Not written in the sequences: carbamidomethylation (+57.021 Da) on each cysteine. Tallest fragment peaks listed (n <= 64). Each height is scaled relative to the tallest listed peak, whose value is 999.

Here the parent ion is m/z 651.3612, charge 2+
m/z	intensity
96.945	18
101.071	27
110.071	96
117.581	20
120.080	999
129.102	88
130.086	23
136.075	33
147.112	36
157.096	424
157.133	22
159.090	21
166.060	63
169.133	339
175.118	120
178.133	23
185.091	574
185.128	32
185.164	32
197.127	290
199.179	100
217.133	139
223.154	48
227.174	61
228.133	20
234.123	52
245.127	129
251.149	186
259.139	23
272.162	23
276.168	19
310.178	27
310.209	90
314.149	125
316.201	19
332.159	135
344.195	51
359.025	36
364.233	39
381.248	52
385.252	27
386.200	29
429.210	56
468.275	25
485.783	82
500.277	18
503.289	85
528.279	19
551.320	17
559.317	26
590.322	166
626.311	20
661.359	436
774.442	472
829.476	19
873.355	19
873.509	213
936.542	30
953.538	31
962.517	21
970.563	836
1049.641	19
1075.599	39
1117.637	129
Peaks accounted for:
- Imm-F, 120.080
- a2, 157.096
- internal-IA-CO, 157.133
- internal-PV-CO, 169.133
- y1, 175.118
- b2, 185.091
- internal-IA, 185.128
- internal-PV, 197.127
- internal-PF-CO, 217.133
- internal-GGI, 228.133
- internal-PF, 245.127
- y2-NH3, 259.139
- y2, 276.168
- internal-PVI, 310.209
- b3-H2O, 314.149
- b3, 332.159
- internal-FPV, 344.195
- internal-PVIA, 381.248
- b4, 429.210
- y10++, 485.783
- y5, 503.289
- b5, 528.279
- y11++, 559.317
- y6, 590.322
- y7, 661.359
- y8, 774.442
- y9, 873.509
- y10-NH3, 953.538
- y10, 970.563
- y11, 1117.637
Putative peptide: SPFPVIASGGITR
Confidence: 0.99
Other possibilities: -
Precursor mass error: -4.7 ppm | Share of listed intensity explained: 82% | Cleavages seen: 9 of 12 | Protein: 1-(5-phosphoribosyl)-5-[(5-phosphoribosylamino)methylideneamino] imidazole-4-carboxamide isomerase (hisA, A0A0K2G9K1) | Species: Nitrospira moscoviensis | Precursor neutral mass: 1300.708 Da | Stretches of unproven order: S1-P2, G9-I11

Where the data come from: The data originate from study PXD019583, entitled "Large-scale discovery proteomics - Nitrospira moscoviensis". In terms of species, the sample is from Nitrospira moscoviensis. The sample: run type: fraction series; strain: M-1; genome: NZ_CP011801.1; material: cells; medium: NOB mineral salts medium with nitrite; setting: membrane bioreactor, steady state; extract: soluble protein fraction, high pH reversed-phase fractionated; fraction: high pH fraction 7. Peptides were generated by digestion with trypsin. Note that the instrument was Q Exactive.